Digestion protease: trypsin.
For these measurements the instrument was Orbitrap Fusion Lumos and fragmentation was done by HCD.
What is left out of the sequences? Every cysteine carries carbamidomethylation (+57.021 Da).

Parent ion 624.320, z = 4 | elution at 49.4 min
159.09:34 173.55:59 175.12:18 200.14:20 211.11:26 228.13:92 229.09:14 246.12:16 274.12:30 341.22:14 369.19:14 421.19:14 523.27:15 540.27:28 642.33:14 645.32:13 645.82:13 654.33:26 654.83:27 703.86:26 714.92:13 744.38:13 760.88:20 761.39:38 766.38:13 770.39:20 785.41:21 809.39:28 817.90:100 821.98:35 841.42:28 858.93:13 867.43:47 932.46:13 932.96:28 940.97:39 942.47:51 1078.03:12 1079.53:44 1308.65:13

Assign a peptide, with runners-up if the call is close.
VQISWFVNNVEVHTAQTQTHR - firm, 99%

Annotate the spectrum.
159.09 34 W immonium
173.55 59 none
175.12 18 y1
200.14 20 a2
211.11 26 b2-17
228.13 92 b2
229.09 14 internal NN
246.12 16 internal SW-28
274.12 30 internal SW
341.22 14 b3
369.19 14 none
421.19 14 internal SWF
523.27 15 y4-18
540.27 28 y9^2
642.33 14 y5
645.32 13 y11-18^2
645.82 13 y11-18^2 13C
654.33 26 y11^2
654.83 27 y11^2 13C
703.86 26 y12^2
714.92 13 none
744.38 13 b6-17
760.88 20 y13^2
761.39 38 none
766.38 13 none
770.39 20 y6
785.41 21 none
809.39 28 y14-17^2
817.90 100 y14^2
821.98 35 none
841.42 28 y7
858.93 13 y15-17^2
867.43 47 y15^2
932.46 13 y16-17^2
932.96 28 y16-17^2 13C
940.97 39 y16^2
942.47 51 y8
1078.03 12 none
1079.53 44 y9
1308.65 13 none

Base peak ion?
m/z 817.90 is y14^2: the last 14 residues (NNVEVHTAQTQTHR), charge 2+.